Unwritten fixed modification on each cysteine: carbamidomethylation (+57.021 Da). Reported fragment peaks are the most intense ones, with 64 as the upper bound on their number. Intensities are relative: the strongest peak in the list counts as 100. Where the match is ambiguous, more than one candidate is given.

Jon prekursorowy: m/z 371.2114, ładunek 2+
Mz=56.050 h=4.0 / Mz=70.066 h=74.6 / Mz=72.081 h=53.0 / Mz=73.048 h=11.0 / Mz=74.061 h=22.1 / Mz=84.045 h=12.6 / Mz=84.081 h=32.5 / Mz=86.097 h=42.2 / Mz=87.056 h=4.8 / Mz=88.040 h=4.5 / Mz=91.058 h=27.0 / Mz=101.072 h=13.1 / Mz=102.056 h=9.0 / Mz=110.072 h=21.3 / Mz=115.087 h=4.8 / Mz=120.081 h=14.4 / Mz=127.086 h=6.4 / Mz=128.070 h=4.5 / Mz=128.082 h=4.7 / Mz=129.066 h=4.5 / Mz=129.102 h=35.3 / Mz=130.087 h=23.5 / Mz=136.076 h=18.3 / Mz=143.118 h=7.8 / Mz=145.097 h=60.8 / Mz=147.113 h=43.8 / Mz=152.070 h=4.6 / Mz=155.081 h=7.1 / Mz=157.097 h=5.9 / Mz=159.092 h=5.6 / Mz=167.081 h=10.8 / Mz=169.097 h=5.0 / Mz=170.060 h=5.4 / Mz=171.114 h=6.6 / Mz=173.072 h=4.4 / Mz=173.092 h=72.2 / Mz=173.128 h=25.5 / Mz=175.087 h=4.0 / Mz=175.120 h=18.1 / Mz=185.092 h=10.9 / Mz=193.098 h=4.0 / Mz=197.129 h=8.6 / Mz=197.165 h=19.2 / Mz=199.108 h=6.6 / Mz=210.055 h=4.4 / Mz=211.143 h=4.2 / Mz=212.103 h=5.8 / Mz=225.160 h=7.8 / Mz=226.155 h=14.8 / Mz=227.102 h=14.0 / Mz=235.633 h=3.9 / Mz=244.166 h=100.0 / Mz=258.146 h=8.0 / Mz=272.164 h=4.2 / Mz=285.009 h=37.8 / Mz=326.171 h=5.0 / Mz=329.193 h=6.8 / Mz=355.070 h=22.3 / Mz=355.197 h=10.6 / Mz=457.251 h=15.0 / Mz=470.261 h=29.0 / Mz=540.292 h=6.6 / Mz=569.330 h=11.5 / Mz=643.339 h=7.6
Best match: TAVPEPK, very likely, 85%; another sequence or form, long shot, 15%
Mods: none | Formula: C33H56N8O11 | Precursor mass error: +1.9 ppm | Explained intensity: 61% | Cleavages seen: 4 of 6 | Protein match: Fatty acid synthase (fasn-1, P91871) | Position in protein: 740-746 | Neutral mass: 740.408 Da | Order not fixed by the main ion series: T1-A2, P4-E5
Identified fragments: 70.066: immonium P, 72.081: immonium V, 74.061: a1+, 84.045: immonium E-H2O, 84.081: immonium K-NH3, 102.056: immonium E, 129.102: y1-H2O+, 130.087: y1-NH3+, 143.118: internal AV-CO, 145.097: a2+, 147.113: y1+, 155.081: b2-H2O+, 171.114: internal AV, 173.092: b2+, 197.129: internal VP, 199.108: internal PE-CO, 226.155: y2-H2O+, 227.102: internal PE, 235.633: y4++, 244.166: y2+, 272.164: b3+, 326.171: internal VPE, 355.197: y3-H2O+, 470.261: y4+, 569.330: y5+

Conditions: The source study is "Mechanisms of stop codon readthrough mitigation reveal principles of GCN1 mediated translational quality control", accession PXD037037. Organisms in this study: Caenorhabditis elegans and Homo sapiens. Enzyme used for proteolysis: trypsin. The instrument was Q Exactive HF, and the fragmentation method was HCD.